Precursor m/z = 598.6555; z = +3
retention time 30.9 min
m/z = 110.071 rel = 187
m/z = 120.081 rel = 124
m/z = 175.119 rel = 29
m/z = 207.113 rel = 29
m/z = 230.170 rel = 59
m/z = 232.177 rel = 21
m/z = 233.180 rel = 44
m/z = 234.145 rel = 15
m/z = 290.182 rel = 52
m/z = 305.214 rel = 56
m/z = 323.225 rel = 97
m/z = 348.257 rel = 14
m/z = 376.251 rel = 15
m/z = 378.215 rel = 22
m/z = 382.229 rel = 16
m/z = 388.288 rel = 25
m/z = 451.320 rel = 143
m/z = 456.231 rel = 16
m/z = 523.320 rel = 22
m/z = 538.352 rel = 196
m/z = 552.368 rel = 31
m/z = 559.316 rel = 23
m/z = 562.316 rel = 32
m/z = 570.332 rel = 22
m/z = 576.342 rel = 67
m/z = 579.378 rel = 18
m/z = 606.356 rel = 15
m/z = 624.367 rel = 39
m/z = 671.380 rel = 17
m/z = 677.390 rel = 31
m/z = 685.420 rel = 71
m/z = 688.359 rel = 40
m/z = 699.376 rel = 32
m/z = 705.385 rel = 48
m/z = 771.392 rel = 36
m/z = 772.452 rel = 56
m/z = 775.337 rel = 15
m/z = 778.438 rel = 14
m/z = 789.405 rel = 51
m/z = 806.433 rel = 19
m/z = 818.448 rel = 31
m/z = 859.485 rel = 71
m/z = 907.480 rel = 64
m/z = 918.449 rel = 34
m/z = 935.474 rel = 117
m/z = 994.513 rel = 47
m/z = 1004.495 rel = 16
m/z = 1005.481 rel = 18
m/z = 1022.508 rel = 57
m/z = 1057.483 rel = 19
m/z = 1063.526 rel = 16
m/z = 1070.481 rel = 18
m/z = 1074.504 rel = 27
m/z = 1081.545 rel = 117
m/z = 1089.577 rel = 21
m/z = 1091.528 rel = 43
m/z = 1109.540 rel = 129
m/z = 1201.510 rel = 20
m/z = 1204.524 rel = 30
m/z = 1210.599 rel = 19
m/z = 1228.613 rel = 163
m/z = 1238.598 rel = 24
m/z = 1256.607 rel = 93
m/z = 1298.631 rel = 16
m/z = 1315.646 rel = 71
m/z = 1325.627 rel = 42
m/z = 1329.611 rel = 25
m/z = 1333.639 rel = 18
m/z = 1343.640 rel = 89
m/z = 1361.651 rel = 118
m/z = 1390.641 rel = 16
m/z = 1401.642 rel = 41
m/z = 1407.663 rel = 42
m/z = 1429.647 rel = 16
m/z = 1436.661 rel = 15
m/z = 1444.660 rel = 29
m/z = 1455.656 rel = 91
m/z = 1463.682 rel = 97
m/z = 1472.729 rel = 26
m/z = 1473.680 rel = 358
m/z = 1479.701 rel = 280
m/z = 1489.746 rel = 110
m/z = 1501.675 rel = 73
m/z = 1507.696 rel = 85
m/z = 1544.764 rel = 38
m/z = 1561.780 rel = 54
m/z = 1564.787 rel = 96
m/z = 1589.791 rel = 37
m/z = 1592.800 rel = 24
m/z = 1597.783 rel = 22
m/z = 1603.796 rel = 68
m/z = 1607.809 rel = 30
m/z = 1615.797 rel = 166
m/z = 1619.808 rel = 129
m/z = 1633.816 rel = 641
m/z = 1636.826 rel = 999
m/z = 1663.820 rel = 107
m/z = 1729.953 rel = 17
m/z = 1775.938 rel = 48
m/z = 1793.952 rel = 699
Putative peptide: [+304.2071]-RDETESSFSK[+304.2071] 99%
Modified residues: a TMTpro tag on the N-terminus and a TMTpro tag on K10
Error: -0.3 ppm
Intensity explained: 37%
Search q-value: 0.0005
Matched peaks:
- 120.081: imm. F
- 305.214: cleaved tag
- 378.215: y4-NH3 2+
- 451.320: y1
- 538.352: y2
- 559.316: b2-NH3
- 576.342: b2
- 677.390: a3
- 685.420: y3
- 688.359: b3-NH3
- 705.385: b3
- 772.452: y4
- 778.438: a4
- 789.405: b4-NH3
- 806.433: b4
- 859.485: y5
- 907.480: a5
- 918.449: b5-NH3
- 935.474: b5
- 994.513: a6
- 1004.495: b6-H2O
- 1005.481: b6-NH3
- 1022.508: b6
- 1081.545: a7
- 1089.577: y7
- 1091.528: b7-H2O
- 1109.540: b7
- 1228.613: a8
- 1238.598: b8-H2O
- 1256.607: b8
- 1315.646: a9
- 1325.627: b9-H2O
- 1333.639: y9
- 1343.640: b9
- 1793.952: precursor

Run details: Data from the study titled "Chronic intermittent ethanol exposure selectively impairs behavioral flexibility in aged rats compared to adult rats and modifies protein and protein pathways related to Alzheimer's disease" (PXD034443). The sample comes from Rattus norvegicus. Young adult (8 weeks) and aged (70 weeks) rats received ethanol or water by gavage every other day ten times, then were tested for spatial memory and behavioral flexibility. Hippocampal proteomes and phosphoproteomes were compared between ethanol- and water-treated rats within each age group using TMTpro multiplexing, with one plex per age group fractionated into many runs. Conditions of this sample: material: hippocampus; time: aged (70 weeks old at start); tmt mix: ethanol gavage and water gavage rats; fraction: 19. Protein cleavage by trypsin. Spectrometer: Q Exactive HF.